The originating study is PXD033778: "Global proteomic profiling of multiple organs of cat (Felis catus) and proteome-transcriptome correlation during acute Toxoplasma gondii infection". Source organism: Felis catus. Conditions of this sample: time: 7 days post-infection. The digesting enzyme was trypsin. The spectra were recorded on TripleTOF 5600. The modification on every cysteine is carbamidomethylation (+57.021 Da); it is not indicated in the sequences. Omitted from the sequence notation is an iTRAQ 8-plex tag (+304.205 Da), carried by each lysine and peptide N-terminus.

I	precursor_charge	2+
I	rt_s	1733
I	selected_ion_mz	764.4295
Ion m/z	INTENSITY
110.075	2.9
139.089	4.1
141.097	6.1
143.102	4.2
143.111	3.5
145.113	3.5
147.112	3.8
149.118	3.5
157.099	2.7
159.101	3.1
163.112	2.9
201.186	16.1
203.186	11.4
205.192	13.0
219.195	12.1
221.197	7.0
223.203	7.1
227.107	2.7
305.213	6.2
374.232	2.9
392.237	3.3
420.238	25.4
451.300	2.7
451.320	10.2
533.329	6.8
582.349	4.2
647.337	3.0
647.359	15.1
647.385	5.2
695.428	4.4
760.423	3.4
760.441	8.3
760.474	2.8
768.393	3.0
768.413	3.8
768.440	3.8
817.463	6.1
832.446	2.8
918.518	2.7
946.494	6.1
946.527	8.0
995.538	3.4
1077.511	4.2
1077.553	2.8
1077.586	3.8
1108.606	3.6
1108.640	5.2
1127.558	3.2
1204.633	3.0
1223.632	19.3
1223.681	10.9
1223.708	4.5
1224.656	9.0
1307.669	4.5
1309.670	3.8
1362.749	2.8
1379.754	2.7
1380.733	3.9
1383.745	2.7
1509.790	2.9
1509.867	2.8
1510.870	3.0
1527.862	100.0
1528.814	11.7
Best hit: DLNLGEMK
Confidence: almost certain
Other possibilities: none close
Monoisotopic mass: 1526.8588 Da; Share of listed intensity explained: 44%; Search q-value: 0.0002; Order taken from the database: none
Peak labels: {"392.237": "a1", "420.238": "b1", "451.320": "y1", "533.329": "b2", "582.349": "y2", "647.359": "b3", "760.441": "b4", "768.413": "y4", "817.463": "b5", "918.518": "a6", "946.527": "b6", "995.538": "y6", "1077.553": "b7", "1108.640": "y7", "1527.862": "precursor"}